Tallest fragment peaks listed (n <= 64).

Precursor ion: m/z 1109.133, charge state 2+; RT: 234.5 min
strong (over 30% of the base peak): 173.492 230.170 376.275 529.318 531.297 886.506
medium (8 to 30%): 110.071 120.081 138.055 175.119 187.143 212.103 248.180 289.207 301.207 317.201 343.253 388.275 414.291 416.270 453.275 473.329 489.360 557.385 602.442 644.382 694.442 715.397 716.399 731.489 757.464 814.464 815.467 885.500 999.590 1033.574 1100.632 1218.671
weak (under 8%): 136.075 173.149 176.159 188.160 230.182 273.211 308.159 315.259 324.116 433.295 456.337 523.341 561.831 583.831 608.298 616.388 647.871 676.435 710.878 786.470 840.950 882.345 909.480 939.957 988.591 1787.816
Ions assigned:
y(1) +K(tmt) 376.275
y(2) +L 489.360
y(3) +L 602.442
y(4) +E 731.489
y(6) +QE 988.591
y(8) +TE 1218.671
b(1) +(tmt)-S 317.201
b(2) +V 416.270
b(3) +D 531.297
b(4) +I 644.382
b(5) +L 757.464
b(6) +E 886.506
b(7) +L 999.590
b(8) +T 1100.632
a(1) 289.207
a(2) 388.275
a(4) 616.388
whole tag 230.170
Best match: (tmt)-SVDILELTEQEELLK(tmt) [99%]
Elemental formula: C93[13C]8H171N19[15N]2O33
Monoisotopic mass: 2216.2557 Da
Matched intensity: 47%
Precursor neutral mass: 2216.251 Da

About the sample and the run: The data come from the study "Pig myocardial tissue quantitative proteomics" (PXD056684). The sample was taken from Sus scrofa domesticus. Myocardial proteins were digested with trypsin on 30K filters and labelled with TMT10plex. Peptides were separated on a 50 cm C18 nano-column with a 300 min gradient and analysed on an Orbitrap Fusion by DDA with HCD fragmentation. Experimental condition: strain: Large White; material: myocardial tissue. Enzymatic digestion was performed using trypsin. Acquisition details: instrument Orbitrap Fusion, fragmentation HCD.